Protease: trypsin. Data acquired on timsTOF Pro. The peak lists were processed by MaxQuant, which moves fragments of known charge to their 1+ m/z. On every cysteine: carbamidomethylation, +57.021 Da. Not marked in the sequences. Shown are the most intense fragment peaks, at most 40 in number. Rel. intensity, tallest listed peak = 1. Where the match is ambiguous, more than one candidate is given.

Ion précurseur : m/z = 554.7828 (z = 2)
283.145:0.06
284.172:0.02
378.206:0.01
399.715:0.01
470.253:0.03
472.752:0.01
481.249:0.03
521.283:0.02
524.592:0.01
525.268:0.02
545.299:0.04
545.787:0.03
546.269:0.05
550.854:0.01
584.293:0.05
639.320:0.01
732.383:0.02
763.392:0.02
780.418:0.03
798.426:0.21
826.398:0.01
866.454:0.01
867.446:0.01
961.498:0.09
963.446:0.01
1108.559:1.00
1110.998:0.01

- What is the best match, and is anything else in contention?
  FYK[hydroxyisobutyryl]NWHK, 0.90

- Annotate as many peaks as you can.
  p = 1108.56, y(5) = 798.43, y(6) = 961.50, a(2) = 283.15, p-17^2 = 546.27, y(4) = 584.29, y(3) = 470.25, p-18^2 = 545.79, y(6)^2 = 481.25, y(2) = 284.17, b(3) = 525.27, y(5)^2 = 399.72, b(4) = 639.32

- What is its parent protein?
  Large ribosomal subunit protein uL3 (Rpl3, P27659), residues 118 to 124.

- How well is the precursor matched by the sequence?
  Compared with the calculated m/z (554.7824), the error amounts to +0.8 ppm.